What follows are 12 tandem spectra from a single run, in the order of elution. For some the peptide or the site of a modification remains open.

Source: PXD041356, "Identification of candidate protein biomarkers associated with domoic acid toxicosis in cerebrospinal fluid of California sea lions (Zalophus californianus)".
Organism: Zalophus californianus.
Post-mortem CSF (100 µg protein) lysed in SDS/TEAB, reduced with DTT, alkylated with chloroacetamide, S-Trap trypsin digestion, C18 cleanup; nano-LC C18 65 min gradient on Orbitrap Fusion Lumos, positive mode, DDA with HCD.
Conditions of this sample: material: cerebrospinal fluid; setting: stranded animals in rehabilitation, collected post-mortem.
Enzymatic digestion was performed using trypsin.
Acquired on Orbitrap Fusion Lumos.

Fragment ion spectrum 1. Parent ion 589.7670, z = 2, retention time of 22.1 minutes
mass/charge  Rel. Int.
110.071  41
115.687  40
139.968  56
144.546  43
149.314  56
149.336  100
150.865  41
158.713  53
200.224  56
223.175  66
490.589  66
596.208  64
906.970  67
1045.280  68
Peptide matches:
1. HPDMDEAVHK, 0.60
Matched peaks: b5 at 596.208 | immonium H at 110.071

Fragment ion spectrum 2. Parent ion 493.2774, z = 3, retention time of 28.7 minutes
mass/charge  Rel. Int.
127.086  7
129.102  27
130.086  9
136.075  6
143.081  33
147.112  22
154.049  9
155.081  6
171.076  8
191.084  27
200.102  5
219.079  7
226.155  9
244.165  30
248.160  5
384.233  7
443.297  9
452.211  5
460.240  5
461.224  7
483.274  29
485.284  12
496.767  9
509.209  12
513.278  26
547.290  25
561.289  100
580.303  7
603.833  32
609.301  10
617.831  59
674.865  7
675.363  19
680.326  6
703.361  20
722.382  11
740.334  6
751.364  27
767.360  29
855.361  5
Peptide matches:
1. LNREPRPEELPK, 0.99
Calculated mass: 1476.8049 Da; Precursor mass error: +3.7 ppm; Cleavages seen: 6 of 11; Protein match: Monocyte differentiation antigen CD14 (CD14, A0A6J2DZM4)
Matched peaks: b9++ at 561.289 | b10++ at 617.831 | y2 at 244.165 | y8++ at 483.274 | y1-H2O at 129.102 | b4 at 513.278 | y1 at 147.112 | a4 at 485.284 | internal PRPEEL at 722.382 | internal PRPEE at 609.301 | y2-H2O at 226.155 | y1-NH3 at 130.086 | b8++ at 496.767 | b3 at 384.233

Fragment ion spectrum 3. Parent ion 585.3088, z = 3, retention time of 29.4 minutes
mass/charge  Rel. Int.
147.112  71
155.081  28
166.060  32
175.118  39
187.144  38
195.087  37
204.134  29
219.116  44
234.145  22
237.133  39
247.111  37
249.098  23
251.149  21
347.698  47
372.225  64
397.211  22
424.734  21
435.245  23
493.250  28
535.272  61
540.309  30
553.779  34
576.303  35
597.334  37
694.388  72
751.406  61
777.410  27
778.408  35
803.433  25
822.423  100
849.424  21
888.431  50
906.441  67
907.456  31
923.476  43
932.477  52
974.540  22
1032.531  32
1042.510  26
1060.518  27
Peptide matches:
1. EAGPRPPGSGPGPGPAPGAK, 0.90
Calculated mass: 1752.8907 Da; Precursor mass error: +7.9 ppm; Cleavages seen: 9 of 19; Protein match: Protein bassoon (BSN, A0A6J2C9C1)
Matched peaks: y8 at 694.388 | y1 at 147.112 | b10 at 906.441 | y4 at 372.225 | y9 at 751.406 | b10-H2O at 888.431 | y8++ at 347.698 | y7 at 597.334 | y6 at 540.309 | b5-H2O at 493.250 | internal GP at 155.081 | y18++ at 777.410 | b12 at 1060.518 | b12-H2O at 1042.510 | b9 at 849.424 | y10++ at 424.734

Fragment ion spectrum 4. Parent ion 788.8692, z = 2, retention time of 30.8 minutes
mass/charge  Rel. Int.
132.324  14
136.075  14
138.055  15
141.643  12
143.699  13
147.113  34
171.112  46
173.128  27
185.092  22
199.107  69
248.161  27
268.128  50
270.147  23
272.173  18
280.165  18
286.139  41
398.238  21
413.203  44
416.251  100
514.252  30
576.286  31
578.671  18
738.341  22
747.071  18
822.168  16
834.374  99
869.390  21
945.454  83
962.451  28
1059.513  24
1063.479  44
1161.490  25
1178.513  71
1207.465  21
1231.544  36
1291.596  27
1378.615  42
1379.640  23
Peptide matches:
1. TPSLDTQGSNC(cam)PATK, 0.99
Calculated mass: 1575.7199 Da; Precursor mass error: +2.5 ppm; Cleavages seen: 11 of 14; Protein match: Agrin (AGRN, A0A6J2FEU5)
Matched peaks: y4 at 416.251 | y8 at 834.374 | y11 at 1178.513 | b2 at 199.107 | b3-H2O at 268.128 | a2 at 171.112 | y10 at 1063.479 | internal PSLD at 413.203 | y13 at 1378.615 | b3 at 286.139 | y1 at 147.113 | y5 at 576.286 | b5 at 514.252 | y9 at 962.451 | y2 at 248.161 | y12 at 1291.596 | b11 at 1161.490 | internal PAT at 270.147 | internal PS at 185.092 | y14++ at 738.341 | b9-H2O at 869.390 | y4-H2O at 398.238

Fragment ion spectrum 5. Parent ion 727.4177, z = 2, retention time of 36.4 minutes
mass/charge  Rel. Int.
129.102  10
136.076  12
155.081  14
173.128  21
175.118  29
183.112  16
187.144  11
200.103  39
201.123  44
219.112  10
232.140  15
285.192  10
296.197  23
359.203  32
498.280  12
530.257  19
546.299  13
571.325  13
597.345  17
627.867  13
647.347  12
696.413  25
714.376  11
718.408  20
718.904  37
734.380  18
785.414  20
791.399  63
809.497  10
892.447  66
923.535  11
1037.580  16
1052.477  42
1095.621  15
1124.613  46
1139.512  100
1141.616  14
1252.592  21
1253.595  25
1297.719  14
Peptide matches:
1. GAAISNNIVVRPSR, 0.90
Calculated mass: 1452.8161 Da; Precursor mass error: +3.3 ppm; Cleavages seen: 4 of 13; Protein match: Neuronal cell adhesion molecule (NRCAM, A0A6J2BBU1)
Matched peaks: y10-NH3 at 1124.613 | b3 at 200.103 | parent-NH3++ at 718.904 | y3 at 359.203 | y1 at 175.118 | y6-NH3 at 696.413 | parent-H2O++ at 718.408 | y5-NH3 at 597.345 | y9-NH3 at 1037.580 | b11 at 1095.621 | y11++ at 627.867 | y10++ at 571.325 | y4-NH3 at 498.280 | y8-NH3 at 923.535 | y7-NH3 at 809.497

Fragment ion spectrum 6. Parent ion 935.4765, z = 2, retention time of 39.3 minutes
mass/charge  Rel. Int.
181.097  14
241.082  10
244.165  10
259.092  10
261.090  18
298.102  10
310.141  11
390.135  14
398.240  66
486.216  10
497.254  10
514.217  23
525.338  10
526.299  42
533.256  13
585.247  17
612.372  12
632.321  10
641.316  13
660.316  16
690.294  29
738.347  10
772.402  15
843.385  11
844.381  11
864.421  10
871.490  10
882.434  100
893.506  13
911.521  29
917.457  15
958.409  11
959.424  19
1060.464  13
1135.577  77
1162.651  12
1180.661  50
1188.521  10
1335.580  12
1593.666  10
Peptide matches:
1. KPVTVSPTTPTAPTEGEAS, 0.90
Calculated mass: 1868.9367 Da; Precursor mass error: +0.9 ppm; Cleavages seen: 5 of 18; Protein match: Dynein light intermediate chain (DYNC1LI1, A0A6J2C4R9)
Matched peaks: b12 at 1180.661 | y7 at 690.294 | b9 at 911.521 | internal PTEGE at 514.217 | y10 at 959.424 | y11 at 1060.464 | b9-H2O at 893.506 | b6 at 612.372 | b12-H2O at 1162.651 | y9-H2O at 844.381 | b5 at 525.338

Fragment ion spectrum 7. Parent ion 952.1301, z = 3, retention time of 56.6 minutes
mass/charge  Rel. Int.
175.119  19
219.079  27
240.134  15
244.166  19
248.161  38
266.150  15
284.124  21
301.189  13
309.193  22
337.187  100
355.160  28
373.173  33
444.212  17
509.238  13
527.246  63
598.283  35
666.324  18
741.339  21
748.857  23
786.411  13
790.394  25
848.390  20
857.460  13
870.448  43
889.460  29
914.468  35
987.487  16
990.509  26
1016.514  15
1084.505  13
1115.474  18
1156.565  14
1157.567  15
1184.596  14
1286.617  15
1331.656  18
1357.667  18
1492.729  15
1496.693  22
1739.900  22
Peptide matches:
1. DMQGPEEEKAPPTLFGHTVGAGLEDTK, 0.90
Calculated mass: 2853.3491 Da; Precursor mass error: +6.8 ppm; Cleavages seen: 7 of 26; Protein match: Microtubule-associated protein (MAP2, A0A6J2CJF9)
Matched peaks: y17++ at 870.448 | y2 at 248.161 | y9 at 889.460 | a2 at 219.079 | y10 at 990.509 | y8 at 790.394 | y17 at 1739.900 | internal GPE at 284.124 | b10 at 1115.474 | y13++ at 666.324 | y13 at 1331.656 | internal APP at 266.150 | y12 at 1184.596

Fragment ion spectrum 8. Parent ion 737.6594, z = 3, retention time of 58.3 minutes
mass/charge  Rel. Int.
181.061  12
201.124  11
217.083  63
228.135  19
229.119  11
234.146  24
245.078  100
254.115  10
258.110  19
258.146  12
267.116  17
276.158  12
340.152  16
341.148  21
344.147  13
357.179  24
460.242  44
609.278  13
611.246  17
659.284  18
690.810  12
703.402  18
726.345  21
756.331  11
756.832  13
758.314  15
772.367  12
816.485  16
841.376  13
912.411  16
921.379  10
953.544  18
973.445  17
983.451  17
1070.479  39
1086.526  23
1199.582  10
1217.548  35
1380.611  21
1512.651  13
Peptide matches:
1. DEVQEVMYFSAADHEPESK, 0.99
Calculated mass: 2209.9474 Da; Precursor mass error: +4.1 ppm; Cleavages seen: 12 of 18; Protein match: Secernin-1 (SCRN1, A0A6J2BKY7)
Matched peaks: b2 at 245.078 | a2 at 217.083 | y4 at 460.242 | y10 at 1070.479 | y11 at 1217.548 | internal EVQ at 357.179 | y2 at 234.146 | y12 at 1380.611 | y6 at 726.345 | internal QE at 258.110 | internal VQ at 228.135 | y9 at 983.451 | y8 at 912.411 | y7 at 841.376 | b3 at 344.147 | y11++ at 609.278 | y13++ isotope at 756.832 | y12++ at 690.810 | y13++ at 756.331 | internal EV at 229.119 | internal EV-CO at 201.124

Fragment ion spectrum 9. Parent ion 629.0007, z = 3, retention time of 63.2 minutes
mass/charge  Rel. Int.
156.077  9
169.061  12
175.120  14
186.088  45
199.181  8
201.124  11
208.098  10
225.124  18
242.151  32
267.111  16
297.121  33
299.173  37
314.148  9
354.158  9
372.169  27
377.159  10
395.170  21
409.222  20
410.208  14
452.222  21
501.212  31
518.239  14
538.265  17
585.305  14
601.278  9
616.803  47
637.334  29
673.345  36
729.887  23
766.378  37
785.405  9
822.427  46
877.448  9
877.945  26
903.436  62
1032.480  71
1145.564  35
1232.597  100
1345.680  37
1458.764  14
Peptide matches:
1. IQGQLLSIEHEVEAYR, 0.99
Calculated mass: 1883.9741 Da; Precursor mass error: +3.3 ppm; Cleavages seen: 13 of 15; Protein match: Dynamin-3 (DNM3, A0A6J2EQJ0)
Matched peaks: y10 at 1232.597 | y8 at 1032.480 | y7 at 903.436 | y10++ at 616.803 | y14++ at 822.427 | internal QG at 186.088 | b3 at 299.173 | y6 at 766.378 | y11 at 1345.680 | y11++ at 673.345 | y9 at 1145.564 | b2 at 242.151 | y5 at 637.334 | y15-NH3++ at 877.945 | y12++ at 729.887 | y7++ at 452.222 | y3 at 409.222 | b2-NH3 at 225.124 | y4 at 538.265 | internal EH at 267.111 | y12 at 1458.764 | b4-NH3 at 410.208 | y1 at 175.120 | internal LS at 201.124 | y13-NH3++ at 785.405 | internal QGQ at 314.148 | y15-H2O++ at 877.448

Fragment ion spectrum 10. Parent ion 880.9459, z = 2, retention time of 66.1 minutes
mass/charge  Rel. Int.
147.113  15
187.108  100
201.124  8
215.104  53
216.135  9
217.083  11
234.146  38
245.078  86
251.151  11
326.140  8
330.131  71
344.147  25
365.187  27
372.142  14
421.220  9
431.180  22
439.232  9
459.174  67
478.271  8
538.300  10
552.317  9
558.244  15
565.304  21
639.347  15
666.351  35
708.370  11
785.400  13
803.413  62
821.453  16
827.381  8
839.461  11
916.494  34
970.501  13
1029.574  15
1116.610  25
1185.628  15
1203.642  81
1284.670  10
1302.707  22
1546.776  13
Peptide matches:
1. DVDEVSSLLHTSIMSK, 0.99
Calculated mass: 1759.8662 Da; Precursor mass error: +6.3 ppm; Cleavages seen: 14 of 15; Protein match: T-complex protein 1 subunit theta (CCT8, A0A6J2CKK1)
Matched peaks: a2 at 187.108 | internal DE at 245.078 | y11 at 1203.642 | b3 at 330.131 | b4 at 459.174 | y7 at 803.413 | b2 at 215.104 | y2 at 234.146 | y6 at 666.351 | y8 at 916.494 | y3 at 365.187 | y10 at 1116.610 | internal VDE at 344.147 | a4 at 431.180 | y12 at 1302.707 | y5 at 565.304 | y1 at 147.113 | y11-H2O at 1185.628 | b5 at 558.244 | y9 at 1029.574 | y7-H2O at 785.400 | y14 at 1546.776 | internal LH at 251.151 | internal DE-CO at 217.083 | y2-H2O at 216.135 | internal LHTS at 439.232 | internal SL at 201.124 | b8-H2O at 827.381 | y4 at 478.271

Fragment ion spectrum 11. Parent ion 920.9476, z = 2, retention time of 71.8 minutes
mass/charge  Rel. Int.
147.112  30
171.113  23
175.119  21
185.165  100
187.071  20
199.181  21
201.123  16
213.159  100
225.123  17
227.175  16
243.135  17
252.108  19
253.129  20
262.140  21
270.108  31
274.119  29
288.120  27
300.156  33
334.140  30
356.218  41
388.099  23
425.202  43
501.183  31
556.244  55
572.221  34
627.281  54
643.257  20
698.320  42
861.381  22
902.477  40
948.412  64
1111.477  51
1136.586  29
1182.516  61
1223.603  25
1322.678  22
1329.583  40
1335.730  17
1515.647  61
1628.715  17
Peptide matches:
1. VLIGEFAYSYAAMYDK, 0.99
Calculated mass: 1839.8753 Da; Precursor mass error: +2.9 ppm; Cleavages seen: 13 of 15; Protein match: NAD(P)H dehydrogenase [quinone] 1 (NQO1, A0A6J2F481)
Matched peaks: b2 at 213.159 | a2 at 185.165 | y8 at 948.412 | y10 at 1182.516 | y13 at 1515.647 | y4 at 556.244 | y5 at 627.281 | y9 at 1111.477 | y3 at 425.202 | y6 at 698.320 | y11 at 1329.583 | internal IGE at 300.156 | y1 at 147.112 | internal GEF at 334.140 | internal IG at 171.113 | y7 at 861.381 | y2 at 262.140 | internal LI-CO at 199.181 | internal GE at 187.071 | internal LI at 227.175

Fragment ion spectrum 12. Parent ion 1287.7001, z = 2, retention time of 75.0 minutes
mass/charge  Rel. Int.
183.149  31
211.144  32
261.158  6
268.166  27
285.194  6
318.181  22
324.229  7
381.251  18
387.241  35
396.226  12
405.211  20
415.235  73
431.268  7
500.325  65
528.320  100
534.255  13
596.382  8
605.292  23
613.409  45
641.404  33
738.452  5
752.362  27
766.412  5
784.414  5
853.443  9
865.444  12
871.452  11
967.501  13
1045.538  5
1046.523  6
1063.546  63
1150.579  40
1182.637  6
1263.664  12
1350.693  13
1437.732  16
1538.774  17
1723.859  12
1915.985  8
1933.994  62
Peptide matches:
1. IPIGFIPLGQTSSLSPTLFAESGNK, 0.99
Calculated mass: 2573.3741 Da; Precursor mass error: +4.5 ppm; Cleavages seen: 20 of 24; Protein match: Acylglycerol kinase, mitochondrial (AGK, A0A6J2BI63)
Matched peaks: b5 at 528.320 | internal PIGF at 415.235 | a5 at 500.325 | y10 at 1063.546 | y19 at 1933.994 | a6 at 613.409 | y11 at 1150.579 | b6 at 641.404 | b2 at 211.144 | a2 at 183.149 | y7 at 752.362 | internal PIG at 268.166 | y6 at 605.292 | y3 at 318.181 | y4 at 405.211 | b4 at 381.251 | y15 at 1538.774 | y14 at 1437.732 | y5 at 534.255 | y13 at 1350.693 | y19++ at 967.501 | y17 at 1723.859 | internal PLGQ at 396.226 | y8 at 865.444 | y12 at 1263.664 | y19-H2O at 1915.985 | internal IGFI at 431.268 | b3 at 324.229 | y2 at 261.158 | y23++ at 1182.637 | y10-NH3 at 1046.523 | b7 at 738.452 | y10-H2O at 1045.538